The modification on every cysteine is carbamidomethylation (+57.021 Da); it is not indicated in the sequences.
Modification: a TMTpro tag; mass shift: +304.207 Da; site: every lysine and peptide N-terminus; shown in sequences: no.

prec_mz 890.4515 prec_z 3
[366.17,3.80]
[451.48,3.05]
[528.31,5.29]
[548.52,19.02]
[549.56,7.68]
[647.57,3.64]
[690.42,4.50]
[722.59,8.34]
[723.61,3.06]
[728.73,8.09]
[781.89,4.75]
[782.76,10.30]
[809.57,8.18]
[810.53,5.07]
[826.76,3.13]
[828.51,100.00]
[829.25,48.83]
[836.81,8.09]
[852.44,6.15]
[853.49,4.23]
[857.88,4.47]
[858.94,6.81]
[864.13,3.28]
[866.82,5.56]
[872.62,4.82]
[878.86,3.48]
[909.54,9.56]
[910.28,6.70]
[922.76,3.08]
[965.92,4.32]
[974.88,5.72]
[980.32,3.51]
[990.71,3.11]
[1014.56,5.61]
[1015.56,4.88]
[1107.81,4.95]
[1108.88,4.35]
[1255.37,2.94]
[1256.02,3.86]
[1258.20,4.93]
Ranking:
- TYLVNSSDSGSSQTESPSSK: 0.60
Measured neutral mass: 2668.333 Da
Assignments:
  451.48 y1
  722.59 y4
  809.57 y5
  866.82 b14^2
  723.61 y4 13C
  810.53 y5 13C

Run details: The sample comes from Homo sapiens. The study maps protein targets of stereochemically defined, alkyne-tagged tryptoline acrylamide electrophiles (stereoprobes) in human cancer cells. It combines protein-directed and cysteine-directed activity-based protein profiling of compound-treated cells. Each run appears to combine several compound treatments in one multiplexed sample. Human cancer cells treated with alkynylated stereoprobes; labelled proteins enriched and analysed by multiplexed chemoproteomic LC-MS/MS on Orbitrap Fusion/Eclipse. Sample details: strain: Ramos; material: cells. The proteins underwent trypsin digestion. Note that fragmentation was by CID. Fragment masses are of low resolution, good to about 0.5 m/z.